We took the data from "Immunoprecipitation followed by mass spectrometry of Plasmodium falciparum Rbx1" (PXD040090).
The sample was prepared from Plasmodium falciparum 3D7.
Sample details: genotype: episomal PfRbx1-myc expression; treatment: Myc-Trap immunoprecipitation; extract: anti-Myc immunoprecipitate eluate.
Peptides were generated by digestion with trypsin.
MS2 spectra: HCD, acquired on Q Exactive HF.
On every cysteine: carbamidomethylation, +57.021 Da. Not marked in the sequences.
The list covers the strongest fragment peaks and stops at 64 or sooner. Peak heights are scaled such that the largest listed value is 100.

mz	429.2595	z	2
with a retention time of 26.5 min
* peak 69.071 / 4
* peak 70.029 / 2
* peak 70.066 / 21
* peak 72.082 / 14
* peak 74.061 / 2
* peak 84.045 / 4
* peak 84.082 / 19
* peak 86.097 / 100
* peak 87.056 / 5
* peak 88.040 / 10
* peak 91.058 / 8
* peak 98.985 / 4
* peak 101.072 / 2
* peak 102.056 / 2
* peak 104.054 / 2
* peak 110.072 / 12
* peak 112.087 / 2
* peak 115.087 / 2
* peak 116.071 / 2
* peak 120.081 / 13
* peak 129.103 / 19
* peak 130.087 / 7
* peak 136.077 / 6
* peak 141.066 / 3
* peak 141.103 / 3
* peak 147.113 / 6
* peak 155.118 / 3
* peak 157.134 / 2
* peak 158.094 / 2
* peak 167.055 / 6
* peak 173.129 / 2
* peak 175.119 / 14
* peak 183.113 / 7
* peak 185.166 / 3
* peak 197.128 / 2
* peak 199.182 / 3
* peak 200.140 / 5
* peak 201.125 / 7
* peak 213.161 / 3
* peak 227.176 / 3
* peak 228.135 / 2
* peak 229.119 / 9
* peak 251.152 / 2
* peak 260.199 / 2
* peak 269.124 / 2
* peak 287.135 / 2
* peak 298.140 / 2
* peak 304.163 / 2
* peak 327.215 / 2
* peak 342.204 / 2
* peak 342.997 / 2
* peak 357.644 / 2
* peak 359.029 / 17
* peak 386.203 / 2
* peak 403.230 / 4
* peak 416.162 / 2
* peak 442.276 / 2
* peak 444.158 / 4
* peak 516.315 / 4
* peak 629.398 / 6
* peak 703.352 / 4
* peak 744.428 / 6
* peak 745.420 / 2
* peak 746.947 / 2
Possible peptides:
1. IDLLVER 99%
Modified residues: none | Molecular formula: C38H68N10O12 | Theoretical neutral mass: 856.5018 Da | Explained intensity: 48% | Backbone bonds with an ion: 6 of 6 | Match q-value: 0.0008 | Source protein: Cullin-1, putative (PF3D7_0811000, Q8IAU5) | Measured neutral mass: 856.504 Da | Residues the ladder does not order: none
Assignments:
175.119: y1
304.163: y2
403.230: y3
516.315: y4
629.398: y5
744.428: y6
229.119: b2
342.204: b3
158.094: y1-NH3
287.135: y2-NH3
386.203: y3-NH3
201.125: a2
185.166: internal-LV-CO
199.182: internal-LL-CO
213.161: internal-LV
227.176: internal-LL
72.082: immonium V
84.045: immonium E-H2O
86.097: immonium L/I
88.040: immonium D
102.056: immonium E
112.087: immonium R-NH3